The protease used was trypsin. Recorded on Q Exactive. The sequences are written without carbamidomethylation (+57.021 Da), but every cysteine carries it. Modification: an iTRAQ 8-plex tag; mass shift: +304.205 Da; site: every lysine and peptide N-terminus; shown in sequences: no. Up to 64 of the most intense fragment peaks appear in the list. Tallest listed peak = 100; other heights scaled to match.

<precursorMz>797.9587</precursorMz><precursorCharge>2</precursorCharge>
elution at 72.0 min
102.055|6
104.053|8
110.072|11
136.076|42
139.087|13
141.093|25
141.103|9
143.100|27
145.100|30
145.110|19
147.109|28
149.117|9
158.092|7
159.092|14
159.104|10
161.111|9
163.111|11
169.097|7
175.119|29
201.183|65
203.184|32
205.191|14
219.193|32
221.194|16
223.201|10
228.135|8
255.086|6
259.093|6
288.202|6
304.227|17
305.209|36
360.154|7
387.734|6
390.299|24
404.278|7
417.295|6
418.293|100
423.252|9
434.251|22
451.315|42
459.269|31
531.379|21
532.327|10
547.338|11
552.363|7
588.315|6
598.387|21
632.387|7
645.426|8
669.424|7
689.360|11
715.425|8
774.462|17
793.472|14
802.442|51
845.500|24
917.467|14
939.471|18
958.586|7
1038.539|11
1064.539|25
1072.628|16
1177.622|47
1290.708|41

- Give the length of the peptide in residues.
  Residues: 11.

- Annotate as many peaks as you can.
    175.119 y1
  288.202 y2
  459.269 y4
  588.315 y5
  689.360 y6
  802.442 y7
  917.467 y8
  1064.539 y9
  1177.622 y10
  418.293 b1
  531.379 b2
  793.472 b4
  158.092 y1-NH3
  1290.708 b9-NH3
  390.299 a1
  102.055 imm(E)

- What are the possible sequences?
  IIFDITEGNLR - 99%